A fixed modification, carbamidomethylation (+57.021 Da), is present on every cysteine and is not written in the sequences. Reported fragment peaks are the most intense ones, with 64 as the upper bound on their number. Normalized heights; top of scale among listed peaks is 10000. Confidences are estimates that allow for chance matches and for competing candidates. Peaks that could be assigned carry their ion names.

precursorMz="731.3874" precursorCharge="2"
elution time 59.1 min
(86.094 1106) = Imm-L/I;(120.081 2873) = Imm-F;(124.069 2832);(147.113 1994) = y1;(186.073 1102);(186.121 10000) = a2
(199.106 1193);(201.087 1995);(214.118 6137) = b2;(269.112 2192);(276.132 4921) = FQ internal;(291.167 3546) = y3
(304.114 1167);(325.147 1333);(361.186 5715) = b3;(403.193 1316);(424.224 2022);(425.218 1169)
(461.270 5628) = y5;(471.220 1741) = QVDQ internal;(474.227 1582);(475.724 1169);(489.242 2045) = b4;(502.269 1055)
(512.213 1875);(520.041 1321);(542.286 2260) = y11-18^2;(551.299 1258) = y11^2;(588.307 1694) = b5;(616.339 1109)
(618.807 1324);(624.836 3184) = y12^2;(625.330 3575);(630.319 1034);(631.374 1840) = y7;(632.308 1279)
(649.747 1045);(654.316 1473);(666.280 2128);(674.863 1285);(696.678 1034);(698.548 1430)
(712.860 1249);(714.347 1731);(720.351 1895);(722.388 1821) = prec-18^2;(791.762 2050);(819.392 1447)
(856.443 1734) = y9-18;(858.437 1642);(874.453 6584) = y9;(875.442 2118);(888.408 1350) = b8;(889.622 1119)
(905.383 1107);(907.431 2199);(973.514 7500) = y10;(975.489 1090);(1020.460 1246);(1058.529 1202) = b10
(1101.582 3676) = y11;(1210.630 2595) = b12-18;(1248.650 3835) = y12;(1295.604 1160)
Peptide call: NVFQVDQGLGIGSK
Estimated probability: 99%
Formula: C64H104N18O21
Theoretical neutral mass: 1460.7623 Da
Explained intensity: 59%
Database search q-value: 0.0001
Measured neutral mass: 1460.760 Da
Residues whose order the peaks leave open: N1-V2, D6-Q7, G12-S13

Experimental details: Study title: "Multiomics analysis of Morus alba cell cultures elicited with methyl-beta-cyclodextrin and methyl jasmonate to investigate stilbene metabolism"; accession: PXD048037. Biological source: Morus alba. Sample conditions: material: suspension culture cells; extract: total protein, phenol extraction, tryptic digest. Enzyme used for proteolysis: trypsin. Spectra were recorded on 6550 iFunnel Q-TOF LC/MS using CID fragmentation.